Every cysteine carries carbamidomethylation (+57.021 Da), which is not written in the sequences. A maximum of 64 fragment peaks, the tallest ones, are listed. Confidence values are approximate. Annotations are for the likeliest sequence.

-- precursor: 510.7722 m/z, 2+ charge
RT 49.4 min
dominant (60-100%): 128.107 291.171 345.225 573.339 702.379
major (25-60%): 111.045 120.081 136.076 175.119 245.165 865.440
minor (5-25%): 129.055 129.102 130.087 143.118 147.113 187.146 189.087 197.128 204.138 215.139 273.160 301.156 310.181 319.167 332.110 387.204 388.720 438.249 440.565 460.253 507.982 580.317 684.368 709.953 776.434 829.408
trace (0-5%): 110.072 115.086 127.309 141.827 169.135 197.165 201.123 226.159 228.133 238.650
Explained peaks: y1 +R at 175.119, y3 +GL at 345.225, y4 +D at 460.253, y5 +L at 573.339, y6 +E at 702.379, y7 +Y at 865.440, b2 +[Acetyl]-LY at 319.167, y6-H2O at 684.368, b2-H2O at 301.156, a1 at 128.107, a2 at 291.171, immonium Y at 136.076
Peptide: [Acetyl]-LYELDGLR (confidence 99%)
Modifications: acetylation on the N-terminus
Theoretical neutral mass: 1019.5288 Da
Precursor error: +1.1 ppm
Explained intensity: 64%
Bonds covered: 6 of 7
Protein match: Ubiquitin carboxyl-terminal hydrolase isozyme L5 (UCHL5, Q9Y5K5)
Location: 175-182
Precursor neutral mass: 1019.530 Da
Residues whose order the peaks leave open: G6-L7

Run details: Species sampled: Homo sapiens. The digesting enzyme was trypsin. Fragment ions were generated by HCD.